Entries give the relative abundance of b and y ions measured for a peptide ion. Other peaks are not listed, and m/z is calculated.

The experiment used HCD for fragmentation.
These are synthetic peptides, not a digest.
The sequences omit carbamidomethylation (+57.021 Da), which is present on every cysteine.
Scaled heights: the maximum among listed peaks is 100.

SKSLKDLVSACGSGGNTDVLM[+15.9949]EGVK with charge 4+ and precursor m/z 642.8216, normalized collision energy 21
'147.113' '9' "y_1"
'216.134' '7' "b_2"
'246.181' '2' "y_2"
'303.203' '5' "y_3"
'346.686' '16' "y_6++"
'396.220' '16' "y_7++"
'416.250' '2' "b_4"
'432.245' '9' "y_4"
'436.266' '12' "b_8++"
'453.734' '7' "y_8++"
'479.782' '5' "b_9++"
'483.245' '2' "b_15+++"
'504.258' '14' "y_9++"
'515.301' '9' "b_10++"
'521.259' '7' "b_16+++"
'554.942' '44' "b_17+++"
'561.279' '5' "y_10++"
'579.281' '42' "y_5"
'593.284' '26' "b_18+++"
'595.316' '9' "b_11++"
'618.300' '2' "y_12++"
'623.827' '5' "b_12++"
'626.307' '9' "b_19+++"
'667.343' '12' "b_13++"
'690.327' '2' "y_14++"
'692.365' '100' "y_6"
'695.853' '7' "b_14++"
'713.014' '2' "b_21+++"
'724.364' '21' "b_15++"
'756.040' '2' "y_22+++"
'770.343' '2' "y_15++"
'775.035' '5' "b_23+++"
'781.386' '51' "b_16++"
'791.433' '44' "y_7"
'831.909' '9' "b_17++"
'849.377' '2' "y_17++"
'871.525' '7' "b_8"
'889.423' '79' "b_18++"
'906.460' '33' "y_8"
'938.957' '23' "b_19++"
'995.499' '5' "b_20++"
'1007.508' '9' "y_9"
'1162.049' '2' "b_23++"

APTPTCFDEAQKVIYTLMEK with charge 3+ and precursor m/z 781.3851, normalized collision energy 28
'147.113' '14' "y_1"
'169.097' '25' "b_2"
'270.145' '29' "b_3"
'407.196' '7' "y_3"
'520.280' '4' "y_4"
'562.823' '7' "y_9++"
'621.328' '7' "y_5"
'662.371' '7' "y_11++"
'723.340' '7' "b_13++"
'726.892' '11' "y_12++"
'784.391' '21' "y_6"
'890.371' '4' "b_8"
'897.475' '25' "y_7"
'937.955' '14' "y_15++"
'988.479' '14' "y_16++"
'996.543' '21' "y_8"
'1037.005' '100' "y_17++"
'1087.529' '32' "y_18++"
'1124.638' '4' "y_9"
'1218.510' '7' "b_11"

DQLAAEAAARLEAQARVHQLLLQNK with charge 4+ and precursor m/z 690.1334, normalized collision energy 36
'147.113' '23' "y_1"
'195.111' '2' "y_3++"
'244.093' '100' "b_2"
'261.156' '23' "y_2"
'308.195' '1' "y_5++"
'357.177' '20' "b_3"
'389.214' '6' "y_3"
'428.214' '6' "b_4"
'499.251' '2' "b_5"
'502.298' '10' "y_4"
'615.382' '3' "y_5"
'620.320' '1' "b_12++"
'639.710' '2' "y_16+++"
'663.389' '3' "y_17+++"
'687.068' '4' "y_18+++"
'710.747' '13' "y_19+++"
'752.745' '2' "b_21+++"
'753.761' '18' "y_20+++"
'759.947' '5' "y_13++"
'777.440' '37' "y_21+++"
'790.440' '4' "b_22+++"
'801.119' '59' "y_22+++"
'824.468' '3' "y_14++"
'833.126' '6' "b_23+++"
'838.814' '41' "y_23+++"
'881.010' '2' "y_15++"
'993.584' '4' "y_8"
'997.506' '2' "b_10"
'1185.156' '2' "b_22++"

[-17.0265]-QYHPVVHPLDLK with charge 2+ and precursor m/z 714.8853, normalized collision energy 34
'147.113' '21' "y_1"
'260.197' '40' "y_2"
'275.103' '1' "b_2"
'375.224' '18' "y_3"
'412.162' '100' "b_3"
'422.709' '5' "b_7++"
'471.235' '2' "b_8++"
'488.308' '6' "y_4"
'509.214' '9' "b_4"
'509.308' '5' "y_9++"
'527.777' '2' "b_9++"
'577.838' '4' "y_10++"
'585.291' '17' "b_10++"
'585.361' '54' "y_5"
'608.283' '28' "b_5"
'641.833' '2' "b_11++"
'707.351' '30' "b_6"
'722.420' '15' "y_6"
'821.488' '8' "y_7"
'844.410' '22' "b_7"
'920.556' '5' "y_8"
'1017.609' '49' "y_9"
'1054.547' '2' "b_9"
'1169.574' '10' "b_10"

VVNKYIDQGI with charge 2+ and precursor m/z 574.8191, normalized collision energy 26
'132.102' '14' "y_1"
'189.123' '33' "y_2"
'199.144' '48' "b_2"
'313.187' '8' "b_3"
'317.182' '8' "y_3"
'416.732' '3' "b_7++"
'432.209' '16' "y_4"
'441.282' '8' "b_4"
'480.761' '5' "b_8++"
'509.272' '7' "b_9++"
'525.285' '4' "y_9++"
'545.293' '4' "y_5"
'604.345' '14' "b_5"
'708.356' '8' "y_6"
'717.429' '32' "b_6"
'832.456' '21' "b_7"
'836.451' '11' "y_7"
'950.494' '100' "y_8"
'960.515' '20' "b_8"
'1017.536' '15' "b_9"
'1049.563' '13' "y_9"

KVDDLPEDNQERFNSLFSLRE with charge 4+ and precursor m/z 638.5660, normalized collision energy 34
'148.060' '6' "y_1"
'228.171' '4' "b_2"
'252.642' '2' "y_4++"
'304.162' '5' "y_2"
'326.177' '13' "y_5++"
'334.684' '3' "b_6++"
'343.198' '11' "b_3"
'417.246' '14' "y_3"
'458.225' '17' "b_4"
'504.278' '66' "y_4"
'513.741' '1' "b_9++"
'571.309' '44' "b_5"
'577.770' '2' "b_10++"
'596.611' '5' "b_15+++"
'634.306' '4' "b_16+++"
'634.841' '5' "y_10++"
'651.346' '100' "y_5"
'660.985' '4' "y_16+++"
'699.362' '11' "y_11++"
'720.342' '3' "b_12++"
'763.392' '7' "y_12++"
'764.430' '7' "y_6"
'793.876' '3' "b_13++"
'797.404' '4' "b_7"
'820.413' '7' "y_13++"
'850.897' '6' "b_14++"
'877.926' '10' "y_14++"
'894.413' '15' "b_15++"
'912.431' '4' "b_8"
'942.448' '6' "y_15++"
'950.955' '3' "b_16++"
'990.974' '2' "y_16++"

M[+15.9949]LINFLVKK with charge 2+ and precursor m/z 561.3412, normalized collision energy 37
'147.113' '53' "y_1"
'261.127' '74' "b_2"
'275.208' '100' "y_2"
'374.211' '62' "b_3"
'374.276' '49' "y_3"
'374.739' '1' "y_6++"
'431.281' '6' "y_7++"
'487.360' '24' "y_4"
'487.823' '3' "y_8++"
'488.288' '35' "b_8++"
'634.429' '31' "y_5"
'635.322' '16' "b_5"
'748.472' '82' "y_6"
'861.556' '86' "y_7"
'974.640' '16' "y_8"

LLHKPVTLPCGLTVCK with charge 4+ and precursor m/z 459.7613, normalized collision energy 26
'147.113' '10' "y_1"
'197.132' '6' "b_5+++"
'227.175' '6' "b_2"
'254.133' '10' "y_4++"
'307.143' '48' "y_2"
'310.675' '2' "y_5++"
'344.729' '2' "b_6++"
'364.234' '8' "b_3"
'395.253' '5' "b_7++"
'406.212' '26' "y_3"
'451.795' '55' "b_8++"
'467.728' '2' "y_8++"
'477.611' '1' "b_13+++"
'492.329' '4' "b_4"
'500.321' '12' "b_9++"
'507.260' '100' "y_4"
'580.336' '6' "b_10++"
'608.847' '51' "b_11++"
'620.344' '10' "y_5"
'665.389' '5' "b_12++"
'677.365' '24' "y_6"
'688.450' '2' "b_6"
'715.913' '1' "b_13++"
'789.498' '3' "b_7"
'805.431' '2' "y_14++"
'837.396' '2' "y_7"
'902.582' '19' "b_8"
'934.448' '2' "y_8"

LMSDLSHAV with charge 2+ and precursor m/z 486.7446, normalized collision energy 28
'118.086' '25' "y_1"
'189.123' '22' "y_2"
'207.111' '22' "y_4++"
'245.132' '25' "b_2"
'326.182' '11' "y_3"
'413.214' '10' "y_4"
'526.298' '13' "y_5"
'641.325' '10' "y_6"
'728.357' '100' "y_7"
'859.398' '27' "y_8"

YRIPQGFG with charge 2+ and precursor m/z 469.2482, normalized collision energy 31
'223.108' '20' "y_2"
'280.129' '4' "y_3"
'320.172' '25' "b_2"
'329.687' '6' "b_5++"
'358.198' '9' "b_6++"
'433.256' '29' "b_3"
'505.241' '6' "y_5"
'658.367' '41' "b_5"
'715.389' '100' "b_6"